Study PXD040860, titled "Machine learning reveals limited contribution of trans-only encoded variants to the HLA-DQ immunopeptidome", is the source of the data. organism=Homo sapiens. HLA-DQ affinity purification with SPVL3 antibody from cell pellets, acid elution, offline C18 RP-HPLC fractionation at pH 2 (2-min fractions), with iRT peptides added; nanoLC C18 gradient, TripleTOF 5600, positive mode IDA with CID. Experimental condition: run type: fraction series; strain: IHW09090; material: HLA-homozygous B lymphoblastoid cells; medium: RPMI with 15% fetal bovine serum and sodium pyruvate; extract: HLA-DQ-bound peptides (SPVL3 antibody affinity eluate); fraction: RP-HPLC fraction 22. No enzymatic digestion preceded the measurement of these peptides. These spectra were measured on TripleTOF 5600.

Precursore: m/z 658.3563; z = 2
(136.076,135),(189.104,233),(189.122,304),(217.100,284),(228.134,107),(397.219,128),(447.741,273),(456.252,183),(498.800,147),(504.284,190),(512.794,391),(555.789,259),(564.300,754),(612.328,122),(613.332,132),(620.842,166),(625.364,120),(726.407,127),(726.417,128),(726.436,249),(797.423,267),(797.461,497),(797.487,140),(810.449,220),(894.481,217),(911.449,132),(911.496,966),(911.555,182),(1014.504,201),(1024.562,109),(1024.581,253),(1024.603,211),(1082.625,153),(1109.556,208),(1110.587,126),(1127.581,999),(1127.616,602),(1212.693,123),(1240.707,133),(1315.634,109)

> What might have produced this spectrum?
TPGSKAALANLCIG
Confidence in the match: very high

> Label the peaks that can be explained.
189.104: int. LC-CO, 189.122: y(2)+, 217.100: int. LC, 228.134: a(3)+, 447.741: b(10)-NH3++, 456.252: b(10)++, 504.284: b(11)-NH3++, 512.794: b(11)++, 555.789: b(12)-NH3++, 564.300: b(12)++, 612.328: b(13)-NH3++, 613.332: b(7)+, 620.842: b(13)++, 726.417: b(8)+, 797.461: b(9)+, 911.496: b(10)+, 1024.581: b(11)+, 1127.581: b(12)+

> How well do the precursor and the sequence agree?
Calculated m/z 658.3556 implies an error of +1.1 ppm.

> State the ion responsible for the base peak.
Peak at m/z 1127.581, assigned b(12)+: the first 12 residues (TPGSKAALANLC), charge 1+.

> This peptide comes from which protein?
PDZ and LIM domain protein 1 (PDLIM1, O00151), residues 34 to 47.